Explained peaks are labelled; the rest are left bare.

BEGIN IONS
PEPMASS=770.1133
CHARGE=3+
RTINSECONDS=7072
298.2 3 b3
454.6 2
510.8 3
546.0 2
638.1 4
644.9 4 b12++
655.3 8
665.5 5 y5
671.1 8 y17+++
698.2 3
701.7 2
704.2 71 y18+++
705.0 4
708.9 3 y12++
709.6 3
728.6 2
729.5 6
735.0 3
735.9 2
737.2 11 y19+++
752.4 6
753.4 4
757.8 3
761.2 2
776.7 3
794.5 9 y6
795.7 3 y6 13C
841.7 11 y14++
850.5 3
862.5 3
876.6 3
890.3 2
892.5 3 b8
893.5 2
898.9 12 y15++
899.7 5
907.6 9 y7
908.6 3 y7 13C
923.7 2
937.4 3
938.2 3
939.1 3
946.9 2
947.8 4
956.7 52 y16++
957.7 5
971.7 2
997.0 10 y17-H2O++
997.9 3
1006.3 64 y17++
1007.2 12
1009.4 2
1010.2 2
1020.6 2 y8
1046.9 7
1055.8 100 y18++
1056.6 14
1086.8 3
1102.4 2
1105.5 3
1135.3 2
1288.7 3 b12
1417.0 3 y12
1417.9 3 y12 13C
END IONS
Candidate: VVVVDDEK[+8.0142]PIADILEFNLK[+8.0142]K[+8.0142]
Confidence: 99%
Elemental formula: C87[13C]18H174N18[15N]6O32
Matched intensity: 71%
Bond coverage: 11 of 19
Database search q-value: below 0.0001
Stretches of unproven order: E7-K8, P9-D12, F16-K20

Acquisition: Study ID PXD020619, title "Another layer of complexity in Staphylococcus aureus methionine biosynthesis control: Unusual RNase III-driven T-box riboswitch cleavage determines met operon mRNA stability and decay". Sample source (organism): Staphylococcus aureus subsp. aureus str. Newman. The proteins underwent trypsin digestion. Ion dissociation was performed by CID. Fragment m/z values are accurate only to about 0.5.